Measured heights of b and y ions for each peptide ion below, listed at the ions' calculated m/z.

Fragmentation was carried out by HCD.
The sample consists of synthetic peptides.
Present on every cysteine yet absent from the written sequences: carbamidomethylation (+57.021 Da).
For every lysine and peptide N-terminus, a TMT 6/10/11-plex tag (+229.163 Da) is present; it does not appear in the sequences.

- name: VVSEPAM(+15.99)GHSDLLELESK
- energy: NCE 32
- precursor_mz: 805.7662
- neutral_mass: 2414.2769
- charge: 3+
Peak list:
m/z:329.239 | y:18.07 | id:b1
m/z:376.276 | y:26.51 | id:y1
m/z:428.307 | y:12.05 | id:b2
m/z:463.308 | y:66.26 | id:y2
m/z:515.339 | y:7.23 | id:b3
m/z:577.297 | y:28.91 | id:b9²⁺
m/z:592.350 | y:71.09 | id:y3
m/z:620.813 | y:24.10 | id:b10²⁺
m/z:644.382 | y:54.20 | id:b4
m/z:678.327 | y:100.00 | id:b11²⁺
m/z:700.385 | y:14.45 | id:y10²⁺
m/z:705.434 | y:79.54 | id:y4
m/z:728.896 | y:7.23 | id:y11²⁺
m/z:734.869 | y:77.10 | id:b12²⁺
m/z:741.434 | y:6.02 | id:b5
m/z:791.411 | y:39.77 | id:b13²⁺
m/z:802.414 | y:6.02 | id:y12²⁺
m/z:812.472 | y:25.29 | id:b6
m/z:834.477 | y:95.17 | id:y5
m/z:855.932 | y:49.39 | id:b14²⁺
m/z:886.458 | y:13.26 | id:y14²⁺
m/z:912.474 | y:12.05 | id:b15²⁺
m/z:947.561 | y:61.43 | id:y6
m/z:959.507 | y:15.66 | id:b7
m/z:976.995 | y:10.85 | id:b16²⁺
m/z:994.496 | y:3.61 | id:y16²⁺
m/z:1016.528 | y:15.66 | id:b8
m/z:1020.511 | y:3.61 | id:b17²⁺
m/z:1044.030 | y:3.61 | id:y17²⁺
m/z:1060.645 | y:21.69 | id:y7
m/z:1153.587 | y:1.20 | id:b9
m/z:1175.672 | y:22.89 | id:y8
m/z:1262.704 | y:32.52 | id:y9
m/z:1399.763 | y:2.41 | id:y10
m/z:1456.785 | y:4.82 | id:y11

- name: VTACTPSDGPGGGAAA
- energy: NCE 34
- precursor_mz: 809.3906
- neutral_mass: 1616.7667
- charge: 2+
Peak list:
m/z:161.092 | y:8.00 | id:y2
m/z:329.239 | y:16.00 | id:b1
m/z:346.172 | y:1.00 | id:y5
m/z:430.286 | y:14.00 | id:b2
m/z:500.246 | y:12.00 | id:y7
m/z:501.323 | y:23.00 | id:b3
m/z:557.268 | y:6.00 | id:y8
m/z:661.354 | y:45.00 | id:b4
m/z:762.402 | y:100.00 | id:b5
m/z:856.380 | y:5.00 | id:y11
m/z:946.487 | y:16.00 | id:b7
m/z:1061.513 | y:30.00 | id:b8
m/z:1118.535 | y:30.00 | id:b9
m/z:1272.609 | y:3.00 | id:b11
m/z:1329.631 | y:2.00 | id:b12
m/z:1386.652 | y:2.00 | id:b13

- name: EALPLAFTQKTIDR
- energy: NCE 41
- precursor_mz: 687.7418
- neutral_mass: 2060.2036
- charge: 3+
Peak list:
m/z:175.119 | y:66.99 | id:y1
m/z:290.146 | y:5.00 | id:y2
m/z:359.213 | y:37.01 | id:b1
m/z:403.230 | y:3.00 | id:y3
m/z:430.250 | y:71.00 | id:b2
m/z:495.301 | y:2.00 | id:y6²⁺
m/z:504.278 | y:6.00 | id:y4
m/z:543.334 | y:100.00 | id:b3
m/z:545.825 | y:4.00 | id:y7²⁺
m/z:619.359 | y:4.00 | id:y8²⁺
m/z:640.387 | y:5.00 | id:b4
m/z:654.877 | y:6.00 | id:y9²⁺
m/z:711.419 | y:2.00 | id:y10²⁺
m/z:753.471 | y:18.99 | id:b5
m/z:759.946 | y:28.00 | id:y11²⁺
m/z:779.474 | y:2.00 | id:b10²⁺
m/z:816.488 | y:5.00 | id:y12²⁺
m/z:824.508 | y:15.00 | id:b6
m/z:829.998 | y:2.00 | id:b11²⁺
m/z:852.006 | y:5.00 | id:y13²⁺
m/z:861.536 | y:4.00 | id:y5
m/z:944.053 | y:8.00 | id:b13²⁺
m/z:971.576 | y:4.00 | id:b7
m/z:989.594 | y:3.00 | id:y6
m/z:1072.624 | y:2.00 | id:b8
m/z:1090.642 | y:6.00 | id:y7
m/z:1237.710 | y:4.00 | id:y8
m/z:1308.747 | y:4.00 | id:y9
m/z:1421.831 | y:2.00 | id:y10
m/z:1518.884 | y:5.00 | id:y11

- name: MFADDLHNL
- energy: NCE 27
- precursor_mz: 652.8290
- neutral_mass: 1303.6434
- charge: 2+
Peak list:
m/z:132.102 | y:1.00 | id:y1
m/z:246.145 | y:12.00 | id:y2
m/z:361.211 | y:6.00 | id:b1
m/z:383.204 | y:37.01 | id:y3
m/z:496.288 | y:26.00 | id:y4
m/z:508.279 | y:4.00 | id:b2
m/z:530.260 | y:100.00 | id:b7²⁺
m/z:587.282 | y:97.02 | id:b8²⁺
m/z:611.315 | y:6.00 | id:y5
m/z:694.343 | y:16.00 | id:b4
m/z:809.370 | y:74.02 | id:b5
m/z:922.454 | y:77.98 | id:b6
m/z:944.447 | y:1.00 | id:y8
m/z:1059.513 | y:7.00 | id:b7

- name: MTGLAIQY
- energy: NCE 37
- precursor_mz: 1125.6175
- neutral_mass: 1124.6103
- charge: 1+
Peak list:
m/z:182.081 | y:1.00 | id:y1
m/z:310.140 | y:1.00 | id:y2
m/z:361.211 | y:31.01 | id:b1
m/z:462.258 | y:22.00 | id:b2
m/z:519.280 | y:73.00 | id:b3
m/z:632.364 | y:100.00 | id:b4
m/z:703.401 | y:83.98 | id:b5
m/z:816.485 | y:14.00 | id:b6
m/z:944.544 | y:4.00 | id:b7

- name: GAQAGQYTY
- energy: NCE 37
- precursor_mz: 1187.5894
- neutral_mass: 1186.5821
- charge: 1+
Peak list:
m/z:283.129 | y:3.00 | id:y2
m/z:287.192 | y:27.00 | id:b1
m/z:358.229 | y:54.98 | id:b2
m/z:486.287 | y:100.00 | id:b3
m/z:557.324 | y:46.00 | id:b4
m/z:614.346 | y:48.00 | id:b5
m/z:742.405 | y:62.99 | id:b6
m/z:905.468 | y:15.00 | id:b7
m/z:1006.516 | y:5.00 | id:b8

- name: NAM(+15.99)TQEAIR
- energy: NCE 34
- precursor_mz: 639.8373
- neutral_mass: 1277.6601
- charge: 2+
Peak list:
m/z:175.119 | y:100.00 | id:y1
m/z:344.213 | y:39.99 | id:b1
m/z:359.240 | y:60.01 | id:y3
m/z:415.250 | y:20.00 | id:b2
m/z:616.341 | y:39.99 | id:y5

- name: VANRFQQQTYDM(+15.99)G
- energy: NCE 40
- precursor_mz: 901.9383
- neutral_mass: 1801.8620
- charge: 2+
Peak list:
m/z:223.075 | y:30.20 | id:y2
m/z:329.239 | y:95.85 | id:b1
m/z:400.276 | y:42.70 | id:b2
m/z:473.277 | y:28.12 | id:b6²⁺
m/z:514.319 | y:39.58 | id:b3
m/z:537.306 | y:38.55 | id:b7²⁺
m/z:601.336 | y:100.00 | id:b8²⁺
m/z:651.859 | y:42.70 | id:b9²⁺
m/z:670.420 | y:32.30 | id:b4
m/z:733.391 | y:20.84 | id:b10²⁺
m/z:790.905 | y:83.35 | id:b11²⁺
m/z:817.488 | y:20.84 | id:b5
m/z:945.547 | y:32.30 | id:b6
m/z:1073.605 | y:20.84 | id:b7

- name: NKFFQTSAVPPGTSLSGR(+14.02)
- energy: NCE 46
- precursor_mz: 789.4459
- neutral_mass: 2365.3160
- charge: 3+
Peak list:
m/z:189.135 | y:52.00 | id:y1
m/z:246.156 | y:11.00 | id:y2
m/z:333.188 | y:21.00 | id:y3
m/z:344.213 | y:37.99 | id:b1
m/z:351.239 | y:35.01 | id:b2²⁺
m/z:394.717 | y:12.00 | id:y8²⁺
m/z:424.773 | y:50.00 | id:b3²⁺
m/z:443.243 | y:8.00 | id:y9²⁺
m/z:446.272 | y:11.00 | id:y4
m/z:498.308 | y:60.99 | id:b4²⁺
m/z:533.304 | y:23.00 | id:y5
m/z:562.337 | y:100.00 | id:b5²⁺
m/z:612.861 | y:56.98 | id:b6²⁺
m/z:634.352 | y:28.00 | id:y6
m/z:656.377 | y:39.99 | id:b7²⁺
m/z:691.373 | y:50.98 | id:y7
m/z:691.895 | y:5.00 | id:b8²⁺
m/z:701.471 | y:23.00 | id:b2
m/z:788.426 | y:56.98 | id:y8
m/z:838.482 | y:9.00 | id:b11²⁺
m/z:848.539 | y:16.00 | id:b3
m/z:885.479 | y:42.99 | id:y9
m/z:995.608 | y:12.00 | id:b4
m/z:1055.584 | y:5.00 | id:y11
m/z:1123.666 | y:13.00 | id:b5
m/z:1311.746 | y:6.00 | id:b7

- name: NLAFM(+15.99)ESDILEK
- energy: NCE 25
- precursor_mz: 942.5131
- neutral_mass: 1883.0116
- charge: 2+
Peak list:
m/z:344.213 | y:54.98 | id:b1
m/z:376.276 | y:100.00 | id:y1
m/z:457.297 | y:77.00 | id:b2
m/z:505.318 | y:43.99 | id:y2
m/z:528.334 | y:89.99 | id:b3
m/z:618.402 | y:39.99 | id:y3
m/z:675.403 | y:47.00 | id:b4
m/z:731.486 | y:83.98 | id:y4
m/z:822.438 | y:18.01 | id:b5
m/z:846.513 | y:15.00 | id:y5
m/z:951.481 | y:23.00 | id:b6
m/z:1062.588 | y:24.00 | id:y7
m/z:1153.540 | y:42.99 | id:b8
m/z:1209.623 | y:18.99 | id:y8
m/z:1266.624 | y:15.00 | id:b9
m/z:1356.692 | y:27.00 | id:y9
m/z:1379.708 | y:12.00 | id:b10
m/z:1427.729 | y:24.00 | id:y10
m/z:1508.750 | y:21.00 | id:b11
m/z:1540.813 | y:11.00 | id:y11